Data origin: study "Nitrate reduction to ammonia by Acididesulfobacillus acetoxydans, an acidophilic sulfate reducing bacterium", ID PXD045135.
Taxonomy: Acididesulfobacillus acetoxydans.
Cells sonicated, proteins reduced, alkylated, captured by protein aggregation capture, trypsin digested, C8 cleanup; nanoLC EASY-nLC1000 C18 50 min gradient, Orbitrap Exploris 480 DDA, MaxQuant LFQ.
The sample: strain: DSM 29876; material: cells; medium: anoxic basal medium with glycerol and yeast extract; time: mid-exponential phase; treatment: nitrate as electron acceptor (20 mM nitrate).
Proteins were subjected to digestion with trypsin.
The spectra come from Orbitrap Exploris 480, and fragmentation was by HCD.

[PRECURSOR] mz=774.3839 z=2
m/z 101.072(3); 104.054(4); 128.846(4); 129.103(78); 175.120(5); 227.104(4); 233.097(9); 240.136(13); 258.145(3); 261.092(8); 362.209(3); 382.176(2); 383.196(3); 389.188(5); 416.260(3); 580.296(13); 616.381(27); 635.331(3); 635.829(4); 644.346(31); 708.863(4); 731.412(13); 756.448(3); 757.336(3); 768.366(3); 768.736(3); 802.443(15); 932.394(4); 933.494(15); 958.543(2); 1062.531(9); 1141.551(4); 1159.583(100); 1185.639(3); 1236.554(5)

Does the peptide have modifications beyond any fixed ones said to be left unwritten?
Yes. The peptide carries the following: deamidation on N8.

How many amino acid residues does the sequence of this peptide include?
Residue count: 14.

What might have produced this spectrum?
MEKPEMAN[+0.9840]SLGAIR [confident, 99%]

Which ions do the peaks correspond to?
104.054: Imm-M; 175.120: y1; 227.104: internal PE; 233.097: a2; 240.136: internal EK-H2O; 258.145: internal EK; 261.092: b2; 389.188: b3; 416.260: y4; 580.296: y11²⁺; 616.381: y6; 635.331: y12-H2O²⁺; 635.829: y12-NH3²⁺; 644.346: y12²⁺; 708.863: y13²⁺; 731.412: y7; 802.443: y8; 932.394: b8; 933.494: y9; 1062.531: y10; 1159.583: y11

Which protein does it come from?
Asp23 family, cell envelope-related function (DEACI_2502, A0A8S0X617), residues 1 to 14.

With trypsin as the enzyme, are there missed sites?
None present.

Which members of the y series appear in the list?
y1, y4, y6, y7, y8, y9, y10, y11, y12 and y13.

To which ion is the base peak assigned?
What appears at m/z 1159.583 is y11, namely the last 11 residues (PEMANSLGAIR), charge 1+.